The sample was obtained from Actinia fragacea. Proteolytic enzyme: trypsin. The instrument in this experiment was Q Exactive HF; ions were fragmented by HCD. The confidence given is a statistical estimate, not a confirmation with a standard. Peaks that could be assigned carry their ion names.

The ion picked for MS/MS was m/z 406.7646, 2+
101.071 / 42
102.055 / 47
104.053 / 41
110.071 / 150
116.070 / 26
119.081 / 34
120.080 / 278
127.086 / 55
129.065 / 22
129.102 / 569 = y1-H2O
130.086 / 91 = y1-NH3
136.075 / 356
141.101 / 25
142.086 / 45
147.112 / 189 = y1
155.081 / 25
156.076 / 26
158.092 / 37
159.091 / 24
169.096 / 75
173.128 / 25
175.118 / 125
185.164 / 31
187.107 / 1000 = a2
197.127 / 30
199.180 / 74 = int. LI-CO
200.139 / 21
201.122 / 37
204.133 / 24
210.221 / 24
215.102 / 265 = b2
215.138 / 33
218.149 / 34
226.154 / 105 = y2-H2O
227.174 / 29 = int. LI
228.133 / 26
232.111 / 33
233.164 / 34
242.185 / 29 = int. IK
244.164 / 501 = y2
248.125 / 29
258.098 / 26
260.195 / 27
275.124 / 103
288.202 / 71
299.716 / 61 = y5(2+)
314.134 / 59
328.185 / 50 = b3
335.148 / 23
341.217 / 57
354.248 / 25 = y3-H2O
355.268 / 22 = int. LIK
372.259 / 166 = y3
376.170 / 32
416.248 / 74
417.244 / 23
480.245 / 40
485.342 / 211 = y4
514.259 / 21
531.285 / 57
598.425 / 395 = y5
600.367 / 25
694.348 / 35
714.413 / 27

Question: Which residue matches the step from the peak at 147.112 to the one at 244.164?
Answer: It works out to 97.052, which fits proline (P) (residue mass 97.053).

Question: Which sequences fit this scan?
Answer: DVLIKPK
Confidence in the match: 95%
Runners-up: none close

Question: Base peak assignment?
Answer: Peak m/z 187.107 -> a2: the first 2 residues (DV), charge 1+, minus CO.